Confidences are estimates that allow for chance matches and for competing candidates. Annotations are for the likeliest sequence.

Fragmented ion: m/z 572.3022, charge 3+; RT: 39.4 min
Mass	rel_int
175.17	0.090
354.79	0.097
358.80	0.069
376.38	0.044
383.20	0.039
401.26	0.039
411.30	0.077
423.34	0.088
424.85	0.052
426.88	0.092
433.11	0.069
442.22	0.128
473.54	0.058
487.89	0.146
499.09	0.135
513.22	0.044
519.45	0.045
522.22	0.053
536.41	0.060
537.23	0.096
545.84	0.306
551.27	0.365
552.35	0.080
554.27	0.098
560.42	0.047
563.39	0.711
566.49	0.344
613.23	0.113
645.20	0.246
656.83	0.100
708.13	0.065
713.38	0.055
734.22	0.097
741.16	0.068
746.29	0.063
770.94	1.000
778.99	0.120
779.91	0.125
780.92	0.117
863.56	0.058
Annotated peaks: 175.17 is y1 | 613.23 is y5 | 708.13 is y12++ | 358.80 is b5++ | 423.34 is b6++ | 487.89 is b7++ | 656.83 is b10++ | 713.38 is b11++ | 770.94 is b12++ | 426.88 is y7-H2O++ | 566.49 is p-H2O+++
Top hit: (tmt)-AGSRDEEQPLLDR [99%]
Chemical formula: C68[13C]4H120N21[15N]O26 | Theoretical neutral mass: 1713.8849 Da | Bonds covered: 8 of 12 | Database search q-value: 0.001 | Residues the ladder does not order: G2-D5, P9-L10

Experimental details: Sample species: Mus musculus. Proteolysis was carried out with trypsin. The fragments were produced by CID. Fragment masses are of low resolution, good to about 0.5 m/z.